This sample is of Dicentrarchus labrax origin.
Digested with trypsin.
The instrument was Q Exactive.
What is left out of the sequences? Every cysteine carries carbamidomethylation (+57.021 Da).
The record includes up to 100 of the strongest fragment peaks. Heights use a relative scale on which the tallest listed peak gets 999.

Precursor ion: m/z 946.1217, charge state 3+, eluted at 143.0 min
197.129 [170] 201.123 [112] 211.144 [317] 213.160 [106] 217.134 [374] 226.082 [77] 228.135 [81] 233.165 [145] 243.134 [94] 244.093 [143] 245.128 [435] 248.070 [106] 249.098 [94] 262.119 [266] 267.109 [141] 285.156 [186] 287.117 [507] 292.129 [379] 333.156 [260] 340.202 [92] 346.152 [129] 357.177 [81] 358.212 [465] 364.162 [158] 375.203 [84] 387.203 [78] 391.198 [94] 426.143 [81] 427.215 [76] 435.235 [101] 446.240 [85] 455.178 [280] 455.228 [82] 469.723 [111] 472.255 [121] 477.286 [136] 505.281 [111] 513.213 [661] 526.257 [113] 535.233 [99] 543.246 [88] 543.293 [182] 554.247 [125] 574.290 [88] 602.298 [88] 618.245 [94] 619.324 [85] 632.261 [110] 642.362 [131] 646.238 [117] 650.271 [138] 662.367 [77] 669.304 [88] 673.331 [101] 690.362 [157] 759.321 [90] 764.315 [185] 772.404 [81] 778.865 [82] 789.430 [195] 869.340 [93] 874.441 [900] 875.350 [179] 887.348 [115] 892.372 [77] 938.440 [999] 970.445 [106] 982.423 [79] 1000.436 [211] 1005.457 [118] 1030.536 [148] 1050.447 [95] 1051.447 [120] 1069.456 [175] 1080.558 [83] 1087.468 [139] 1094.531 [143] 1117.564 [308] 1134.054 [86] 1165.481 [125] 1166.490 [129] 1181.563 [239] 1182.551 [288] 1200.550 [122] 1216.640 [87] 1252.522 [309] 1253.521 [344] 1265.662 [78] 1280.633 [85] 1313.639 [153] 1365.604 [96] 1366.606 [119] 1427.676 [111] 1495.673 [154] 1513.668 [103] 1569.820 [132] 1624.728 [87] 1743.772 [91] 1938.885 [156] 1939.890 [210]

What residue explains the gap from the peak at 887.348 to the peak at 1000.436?
Observed 113.088, residue mass 113.084, matched to leucine or isoleucine (L/I).

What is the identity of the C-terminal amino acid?
R, arginine.

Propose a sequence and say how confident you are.
  EHAADESFLSLLNEVSGVPTASM[+15.9949]PYR (prob. 0.99)

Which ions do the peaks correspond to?
435.235,y3 +PYR
669.304,y5 +SM[+15.9949]
938.440,y8 +PTA
469.723,y8++
1094.531,y10 +GV
1181.563,y11 +S
1280.633,y12 +V
267.109,b2 +EH
887.348,b8
1000.436,b9 +L
1087.468,b10 +S
1200.550,b11 +L
1313.639,b12 +L
1427.676,b13 +N
778.865,b14++ +E
874.441,y8-CH4SO
1030.536,y10-CH4SO
1117.564,y11-CH4SO
249.098,b2-H2O
869.340,b8-H2O
982.423,b9-H2O
1069.456,b10-H2O
535.233,b10-H2O++
1182.551,b11-H2O
357.177,internal-LNE

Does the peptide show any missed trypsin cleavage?
Zero.

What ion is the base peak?
Ion: y8. m/z: 938.440. Corresponds to the last 8 residues (PTASMPYR), charge 1+.